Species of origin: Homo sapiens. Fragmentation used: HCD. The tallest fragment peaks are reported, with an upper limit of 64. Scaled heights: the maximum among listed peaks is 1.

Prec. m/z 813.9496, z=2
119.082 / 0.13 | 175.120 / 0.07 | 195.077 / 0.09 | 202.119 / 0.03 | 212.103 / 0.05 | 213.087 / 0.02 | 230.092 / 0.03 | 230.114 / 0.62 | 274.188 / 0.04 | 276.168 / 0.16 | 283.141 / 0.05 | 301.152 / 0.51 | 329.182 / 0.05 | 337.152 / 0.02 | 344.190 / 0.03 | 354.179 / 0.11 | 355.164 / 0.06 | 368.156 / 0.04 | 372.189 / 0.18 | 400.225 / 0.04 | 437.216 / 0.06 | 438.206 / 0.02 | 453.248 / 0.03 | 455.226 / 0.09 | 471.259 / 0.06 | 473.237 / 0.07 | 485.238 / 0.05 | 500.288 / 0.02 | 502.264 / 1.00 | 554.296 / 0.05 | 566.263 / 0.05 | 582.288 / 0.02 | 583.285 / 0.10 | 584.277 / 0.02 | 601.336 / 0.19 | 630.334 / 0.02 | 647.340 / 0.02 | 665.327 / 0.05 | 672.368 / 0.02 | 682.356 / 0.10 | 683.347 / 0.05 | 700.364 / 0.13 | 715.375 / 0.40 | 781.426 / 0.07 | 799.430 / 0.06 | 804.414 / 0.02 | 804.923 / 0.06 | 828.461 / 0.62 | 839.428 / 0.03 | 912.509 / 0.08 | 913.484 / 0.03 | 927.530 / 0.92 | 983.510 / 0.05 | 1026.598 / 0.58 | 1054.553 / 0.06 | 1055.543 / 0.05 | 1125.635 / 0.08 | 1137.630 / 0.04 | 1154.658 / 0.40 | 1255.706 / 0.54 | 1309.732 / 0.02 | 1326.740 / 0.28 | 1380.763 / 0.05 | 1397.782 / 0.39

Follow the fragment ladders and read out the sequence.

A precursor at m/z 813.9496 with charge 2+ means a neutral mass of 1625.885 Da.

y ions read from the C-terminal end; the starting point is water plus a proton (19.018):
y1 175.120: +156.102 = R
y2 276.168: +101.048 = T
y4 502.264: +226.096 = a gap that could be E + P
y5 601.336: +99.072 = V
y6 715.375: +114.039 = N
y7 828.461: +113.086 = L/I
y8 927.530: +99.069 = V
y9 1026.598: +99.068 = V
y10 1154.658: +128.060 = Q
y11 1255.706: +101.048 = T
y12 1326.740: +71.034 = A
y13 1397.782: +71.042 = A
From the last y ion to the intact peptide (MH+): 229.11 = a gap that could be Q + T

b series, N-terminal end first, starting from the mass of a proton (1.007):
b2 230.114: +229.107 = a gap that could be Q + T
b3 301.152: +71.038 = A
b4 372.189: +71.037 = A
b5 473.237: +101.048 = T
b7 700.364: +227.127 = a gap that could be A + R, or L/I + N, or Q + V
b8 799.430: +99.066 = V
b(n) 1125.635: +326.205 = a gap of unknown composition

Putting the steps together: <gap 229.107>AATQVVLNV<gap 226.096>TR. This is not a full sequence. L = Leu or Ile.

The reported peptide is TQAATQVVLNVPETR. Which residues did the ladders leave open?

TQ weighs 229.106, for the gap of 229.107.
PE weighs 226.095, for the gap of 226.096.
Calculated mass 1625.874 Da; observed 1625.885 Da.

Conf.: 99%
Assigned peaks: 175.120 y1 | 276.168 y2 | 502.264 y4 | 601.336 y5 | 715.375 y6 | 828.461 y7 | 927.530 y8 | 1026.598 y9 | 1154.658 y10 | 1255.706 y11 | 1326.740 y12 | 1397.782 y13 | 230.114 b2 | 301.152 b3 | 372.189 b4 | 473.237 b5 | 700.364 b7 | 799.430 b8 | 1125.635 b11 | 485.238 y4-NH3 | 1137.630 y10-NH3 | 1380.763 y13-NH3 | 212.103 b2-H2O | 213.087 b2-NH3 | 283.141 b3-H2O | 354.179 b4-H2O | 355.164 b4-NH3 | 455.226 b5-H2O | 583.285 b6-H2O | 682.356 b7-H2O | 781.426 b8-H2O | 202.119 a2 | 672.368 a7 | 329.182 int(TQV)